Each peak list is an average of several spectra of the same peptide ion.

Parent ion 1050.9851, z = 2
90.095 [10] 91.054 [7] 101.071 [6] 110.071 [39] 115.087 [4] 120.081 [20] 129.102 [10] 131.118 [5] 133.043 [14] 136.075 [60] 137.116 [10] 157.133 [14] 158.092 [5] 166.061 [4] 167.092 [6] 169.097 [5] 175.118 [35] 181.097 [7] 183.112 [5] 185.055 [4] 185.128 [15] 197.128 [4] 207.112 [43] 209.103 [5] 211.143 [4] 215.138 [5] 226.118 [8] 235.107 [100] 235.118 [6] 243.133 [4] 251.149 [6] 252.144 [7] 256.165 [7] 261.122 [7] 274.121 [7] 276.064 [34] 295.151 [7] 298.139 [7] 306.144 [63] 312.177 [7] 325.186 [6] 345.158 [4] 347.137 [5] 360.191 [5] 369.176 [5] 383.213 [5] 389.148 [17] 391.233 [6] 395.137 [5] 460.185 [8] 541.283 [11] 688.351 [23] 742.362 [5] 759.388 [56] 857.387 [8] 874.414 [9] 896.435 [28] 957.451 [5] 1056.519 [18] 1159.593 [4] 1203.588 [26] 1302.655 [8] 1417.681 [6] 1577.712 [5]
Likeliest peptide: YAALCD[Carbamidomethyl]VFVM[Carbamidomethyl]DAFGTAHR (confident, 98%)
Molecular formula: C93H137N25O27S2 | Theoretical neutral mass: 2099.9557 Da | Backbone bonds with an ion: 9 of 17 | From protein: Phosphoglycerate kinase (pgk, P0A799) | Position in protein: 129-146 | Residues the ladder does not order: Y1-A2, L4-M10, G14-T15
Fragment matches:
immonium H: 110.071
immonium F: 120.081
immonium Y: 136.075
int. AL-CO: 157.133
y1-NH3: 158.092
y1: 175.118
int. AL: 185.128
a2: 207.112
int. AH: 209.103
b2: 235.107
int. AAL: 256.165
int. CD[Carbamidomethyl]: 276.064
y2-NH3: 295.151
b3: 306.144
y2: 312.177
y3: 383.213
int. LCD[Carbamidomethyl]: 389.148
int. ALCD[Carbamidomethyl]: 460.185
y5: 541.283
y6: 688.351
y7-NH3: 742.362
y7: 759.388
y8-NH3: 857.387
y8: 874.414

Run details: Source organism: Escherichia coli. Fragmented by HCD.